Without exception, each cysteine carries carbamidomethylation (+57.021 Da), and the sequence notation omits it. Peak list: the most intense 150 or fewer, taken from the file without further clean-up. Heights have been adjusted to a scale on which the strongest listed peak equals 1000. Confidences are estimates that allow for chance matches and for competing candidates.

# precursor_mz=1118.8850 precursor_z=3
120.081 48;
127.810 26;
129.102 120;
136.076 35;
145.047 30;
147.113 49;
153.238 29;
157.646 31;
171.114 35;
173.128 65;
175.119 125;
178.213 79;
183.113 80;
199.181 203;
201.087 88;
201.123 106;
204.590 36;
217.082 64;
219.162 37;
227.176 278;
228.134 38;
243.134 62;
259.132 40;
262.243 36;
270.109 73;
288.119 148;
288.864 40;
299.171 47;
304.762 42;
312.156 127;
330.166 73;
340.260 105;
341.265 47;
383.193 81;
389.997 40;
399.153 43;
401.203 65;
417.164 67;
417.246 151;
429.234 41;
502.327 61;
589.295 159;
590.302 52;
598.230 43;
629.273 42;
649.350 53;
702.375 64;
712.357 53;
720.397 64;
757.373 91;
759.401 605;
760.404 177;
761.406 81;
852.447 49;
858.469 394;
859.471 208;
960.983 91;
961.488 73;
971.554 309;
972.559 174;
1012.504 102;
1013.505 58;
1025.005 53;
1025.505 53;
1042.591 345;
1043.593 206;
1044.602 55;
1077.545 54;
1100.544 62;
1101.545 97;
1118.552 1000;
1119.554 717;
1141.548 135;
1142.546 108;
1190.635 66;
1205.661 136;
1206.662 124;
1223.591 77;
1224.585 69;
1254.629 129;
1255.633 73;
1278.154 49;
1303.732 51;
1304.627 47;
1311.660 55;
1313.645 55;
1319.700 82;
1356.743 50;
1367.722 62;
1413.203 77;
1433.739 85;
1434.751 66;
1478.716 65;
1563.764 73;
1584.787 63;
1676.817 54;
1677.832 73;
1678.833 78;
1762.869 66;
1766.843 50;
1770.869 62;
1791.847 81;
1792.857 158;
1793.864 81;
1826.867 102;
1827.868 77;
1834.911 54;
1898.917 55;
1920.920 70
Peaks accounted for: [(175.119, "y1"), (417.246, "y3"), (589.295, "y5"), (702.375, "y6"), (759.401, "y7"), (858.469, "y8"), (971.554, "y9"), (1042.591, "y10"), (1205.661, "y11"), (1319.700, "y12"), (1433.739, "y13"), (1676.817, "y15"), (1025.005, "y18++"), (201.123, "b2"), (330.166, "b3"), (401.203, "b4"), (1677.832, "b15"), (1791.847, "b16"), (1920.920, "b17"), (183.113, "b2-H2O"), (312.156, "b3-H2O"), (383.193, "b4-H2O"), (712.357, "b7-H2O"), (173.128, "a2"), (1118.552, "precursor+++"), (171.114, "int GL"), (199.181, "int IL-CO"), (201.087, "int EA"), (217.082, "int SE"), (227.176, "int IL"), (228.134, "int GLG"), (243.134, "int LE"), (270.109, "int SEA-H2O"), (288.119, "int SEA"), (417.164, "int SEAE"), (429.234, "int SDIL"), (120.081, "imm(F)"), (136.076, "imm(Y)"), (590.302, "y5 M+1"), (760.404, "y7 M+1"), (761.406, "y7 M+2"), (859.471, "y8 M+1"), (972.559, "y9 M+1"), (1025.505, "y18++ M+1"), (1043.593, "y10 M+1"), (1044.602, "y10 M+2"), (1206.662, "y11 M+1"), (1434.751, "y13 M+1"), (1678.833, "b15 M+1"), (1792.857, "b16 M+1"), (1793.864, "b16 M+2")]
Sequences that fit: {"LSEAESLFSDILEKDNENNYALVGLGDIER isolated at M+1": 0.85}
Modified residues: none
Monoisotopic mass: 3352.6311 Da
Matched intensity: 62%
Precursor neutral mass: 3353.633 Da (M+1 peak)

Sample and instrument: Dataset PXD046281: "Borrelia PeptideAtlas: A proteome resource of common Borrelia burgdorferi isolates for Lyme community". The sample originates from Borreliella burgdorferi. Sample conditions: run type: fraction series; strain: B31-5A4; extract: total proteome, high pH reversed-phase fractionation; fraction: fraction 1.